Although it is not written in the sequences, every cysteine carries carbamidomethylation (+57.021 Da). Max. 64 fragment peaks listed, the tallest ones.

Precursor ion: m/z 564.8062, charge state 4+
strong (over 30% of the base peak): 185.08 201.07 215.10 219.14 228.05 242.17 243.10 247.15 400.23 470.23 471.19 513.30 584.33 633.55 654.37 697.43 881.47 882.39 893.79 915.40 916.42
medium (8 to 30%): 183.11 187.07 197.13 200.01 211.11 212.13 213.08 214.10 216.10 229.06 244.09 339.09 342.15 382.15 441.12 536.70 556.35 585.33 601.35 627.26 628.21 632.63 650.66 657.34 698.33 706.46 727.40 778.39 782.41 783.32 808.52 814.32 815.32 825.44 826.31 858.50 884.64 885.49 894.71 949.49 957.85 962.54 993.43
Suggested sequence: LEVQATDR[+10.0083]EENK[+8.0142]QIALGTSK[+8.0142] - very strong, 99%
Formula: C75[13C]18H160N20[15N]8O35
Theoretical neutral mass: 2255.1968 Da
Precursor error: -0.5 ppm
Protein's organism: Homo sapiens
Precursor neutral mass: 2255.196 Da
Assignments: y2 at 242.17; y4 at 400.23; y5 at 513.30; y6 at 584.33; y7 at 697.43; y8 at 825.44; y15²⁺ at 858.50; y16²⁺ at 893.79; b2 at 243.10; b3 at 342.15; b4 at 470.23; a2 at 215.10; y17²⁺ or b17²⁺ at 957.85; y6+i at 585.33; y7+i at 698.33

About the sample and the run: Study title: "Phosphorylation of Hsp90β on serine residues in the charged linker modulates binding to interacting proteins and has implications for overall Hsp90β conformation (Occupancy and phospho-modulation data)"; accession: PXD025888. The sample material stems from Homo sapiens. Tandem mass spectra were obtained on Orbitrap Fusion. Fragment tolerance: 0.5 m/z.